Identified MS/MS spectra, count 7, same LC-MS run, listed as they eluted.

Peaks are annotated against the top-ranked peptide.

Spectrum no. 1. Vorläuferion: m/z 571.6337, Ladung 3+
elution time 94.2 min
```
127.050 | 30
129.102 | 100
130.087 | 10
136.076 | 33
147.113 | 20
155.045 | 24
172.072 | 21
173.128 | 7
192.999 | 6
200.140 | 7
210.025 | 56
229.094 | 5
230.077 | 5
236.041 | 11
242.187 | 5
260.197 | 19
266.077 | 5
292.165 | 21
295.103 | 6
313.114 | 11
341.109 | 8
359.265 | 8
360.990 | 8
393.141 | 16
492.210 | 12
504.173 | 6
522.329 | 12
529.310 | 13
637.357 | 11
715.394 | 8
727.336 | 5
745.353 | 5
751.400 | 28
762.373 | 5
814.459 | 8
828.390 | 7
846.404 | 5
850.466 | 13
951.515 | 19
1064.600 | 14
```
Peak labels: 129.102 y1-H2O, 130.087 y1-NH3, 136.076 immonium Y, 147.113 y1, 155.045 b2-NH3, 172.072 b2, 229.094 b3, 230.077 internal ND, 242.187 y2-H2O, 260.197 y2, 292.165 internal YK, 341.109 b4-NH3, 359.265 y3, 393.141 internal NDY, 492.210 internal VNDY, 504.173 b5-NH3, 522.329 y4, 637.357 y5, 745.353 b7-NH3, 751.400 y6, 762.373 b7, 846.404 b8-NH3, 850.466 y7, 951.515 y8, 1064.600 y9
Likeliest peptide: GNGEYKITVNDYVIK, secure
Calculated mass: 1711.8781 Da; Precursor neutral mass: 1711.879 Da

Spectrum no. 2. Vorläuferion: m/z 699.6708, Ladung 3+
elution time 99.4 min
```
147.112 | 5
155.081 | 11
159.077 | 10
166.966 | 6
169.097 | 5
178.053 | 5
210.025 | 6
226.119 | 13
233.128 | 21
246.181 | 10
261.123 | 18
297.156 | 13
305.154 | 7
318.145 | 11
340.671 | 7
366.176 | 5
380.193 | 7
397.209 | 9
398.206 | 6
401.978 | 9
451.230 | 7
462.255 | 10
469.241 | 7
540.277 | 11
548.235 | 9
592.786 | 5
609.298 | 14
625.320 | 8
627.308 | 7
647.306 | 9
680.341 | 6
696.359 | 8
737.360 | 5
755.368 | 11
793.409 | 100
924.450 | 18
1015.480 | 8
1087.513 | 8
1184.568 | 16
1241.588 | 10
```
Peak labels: 147.112 y1, 155.081 internal PG, 159.077 b2, 169.097 internal AP, 226.119 internal APG, 233.128 internal PY-CO, 246.181 y2, 261.123 internal PY, 297.156 internal APGA, 318.145 internal GPY, 366.176 b5-H2O, 397.209 y7 2+, 398.206 internal PGAAT, 462.255 y4, 469.241 internal PGAATA, 548.235 internal PAYSE, 592.786 y10 2+, 609.298 b8-H2O, 625.320 y5, 627.308 b8, 647.306 internal PAYSEV, 680.341 b9-H2O, 696.359 y6, 793.409 y7, 924.450 y8, 1087.513 y9, 1184.568 y10, 1241.588 y11
Likeliest peptide: SAPGAATAASAGPYMPAYSEVK, secure
Calculated mass: 2095.9885 Da; Precursor neutral mass: 2095.991 Da

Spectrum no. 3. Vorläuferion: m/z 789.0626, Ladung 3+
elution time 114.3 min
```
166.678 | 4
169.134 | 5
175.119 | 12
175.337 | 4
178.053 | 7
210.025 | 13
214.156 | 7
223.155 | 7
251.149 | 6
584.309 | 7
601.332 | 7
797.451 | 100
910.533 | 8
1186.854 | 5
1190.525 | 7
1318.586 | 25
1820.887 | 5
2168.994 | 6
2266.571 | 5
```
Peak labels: 175.119 y1, 223.155 internal HI-CO, 251.149 internal HI, 584.309 y5-NH3, 601.332 y5, 797.451 y7, 910.533 y8, 1190.525 b10, 1318.586 b11
Likeliest peptide: SADEC(cam)RTLWAQHIPVPSLER, probable
Calculated mass: 2364.1645 Da; Precursor neutral mass: 2364.166 Da

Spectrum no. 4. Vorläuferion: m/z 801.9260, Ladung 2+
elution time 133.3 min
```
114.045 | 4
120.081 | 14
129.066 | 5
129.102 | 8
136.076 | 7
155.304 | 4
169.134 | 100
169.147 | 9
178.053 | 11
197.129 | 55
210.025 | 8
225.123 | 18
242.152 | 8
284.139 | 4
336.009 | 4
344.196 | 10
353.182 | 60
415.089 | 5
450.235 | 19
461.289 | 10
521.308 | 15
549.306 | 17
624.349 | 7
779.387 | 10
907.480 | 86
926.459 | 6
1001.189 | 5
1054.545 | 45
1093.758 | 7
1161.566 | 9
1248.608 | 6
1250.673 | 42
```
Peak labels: 120.081 immonium F, 129.102 y1-H2O, 136.076 immonium Y, 197.129 a2, 225.123 b2, 242.152 internal LQ, 284.139 internal PW, 344.196 internal PVF, 353.182 b3, 450.235 b4, 461.289 y4, 521.308 a5, 549.306 b5, 624.349 y5, 907.480 y7, 1054.545 y8, 1250.673 y10
Likeliest peptide: (pyro)-QLQPVFPWYASRK, secure
Calculated mass: 1601.8354 Da; Precursor neutral mass: 1601.837 Da

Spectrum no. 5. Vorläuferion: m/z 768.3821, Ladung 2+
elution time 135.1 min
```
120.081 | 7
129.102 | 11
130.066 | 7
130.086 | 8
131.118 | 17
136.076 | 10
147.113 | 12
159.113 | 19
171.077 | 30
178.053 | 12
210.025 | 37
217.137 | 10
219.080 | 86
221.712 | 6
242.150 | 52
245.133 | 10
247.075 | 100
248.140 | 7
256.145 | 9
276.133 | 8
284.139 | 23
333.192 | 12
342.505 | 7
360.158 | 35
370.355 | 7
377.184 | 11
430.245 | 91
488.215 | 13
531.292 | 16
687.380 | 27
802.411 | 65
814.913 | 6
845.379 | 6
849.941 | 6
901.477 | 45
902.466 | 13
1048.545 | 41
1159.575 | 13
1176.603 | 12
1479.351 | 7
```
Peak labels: 120.081 immonium F, 129.102 y1-H2O, 130.086 y1-NH3, 147.113 y1, 217.137 internal ML-CO, 219.080 a2, 242.150 internal LQ, 245.133 internal ML, 247.075 b2, 248.140 internal QF-CO, 256.145 internal PW-CO, 276.133 internal QF, 284.139 internal PW, 333.192 y2, 360.158 b3, 430.245 y3, 488.215 b4, 531.292 y4, 687.380 y6, 802.411 y7, 901.477 y8, 1048.545 y9, 1159.575 y10-NH3, 1176.603 y10
Likeliest peptide: DMLQFVDGVTPWK, secure
Calculated mass: 1534.7490 Da; Precursor neutral mass: 1534.750 Da

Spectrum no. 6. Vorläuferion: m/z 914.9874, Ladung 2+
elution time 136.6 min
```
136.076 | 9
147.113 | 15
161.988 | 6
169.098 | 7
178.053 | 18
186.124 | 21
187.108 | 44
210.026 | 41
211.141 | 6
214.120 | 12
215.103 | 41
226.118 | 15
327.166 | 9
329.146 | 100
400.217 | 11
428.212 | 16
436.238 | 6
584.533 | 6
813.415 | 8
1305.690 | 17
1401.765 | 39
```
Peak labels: 147.113 y1, 169.098 internal PA, 186.124 internal VN-CO, 187.108 a2, 214.120 internal VN, 215.103 b2, 329.146 b3, 400.217 a4, 428.212 b4, 1401.765 y13
Likeliest peptide: DVNVPPAELSFAIESLK, probable
Calculated mass: 1827.9618 Da; Precursor neutral mass: 1827.960 Da

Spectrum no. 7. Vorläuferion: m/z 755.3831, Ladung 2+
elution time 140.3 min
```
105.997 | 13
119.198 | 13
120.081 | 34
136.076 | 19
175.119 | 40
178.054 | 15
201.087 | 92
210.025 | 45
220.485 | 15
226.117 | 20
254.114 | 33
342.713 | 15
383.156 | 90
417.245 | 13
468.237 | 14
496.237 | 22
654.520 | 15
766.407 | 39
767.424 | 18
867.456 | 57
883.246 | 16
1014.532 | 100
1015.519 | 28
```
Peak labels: 120.081 immonium F, 136.076 immonium Y, 175.119 y1, 201.087 internal AE, 226.117 a3, 254.114 b3, 383.156 b4, 417.245 y3, 496.237 b5, 766.407 y6, 867.456 y7, 1014.532 y8
Likeliest peptide: (pyro)-QAAEIFTSYVLER, secure
Calculated mass: 1508.7511 Da; Precursor neutral mass: 1508.752 Da

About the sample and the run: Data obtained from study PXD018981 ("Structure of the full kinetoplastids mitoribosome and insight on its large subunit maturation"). Organisms in this study: Leishmania tarentolae and Trypanosoma cruzi cruzi. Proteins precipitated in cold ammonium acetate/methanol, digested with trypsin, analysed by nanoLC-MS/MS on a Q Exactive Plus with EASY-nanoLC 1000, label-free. Protease: trypsin.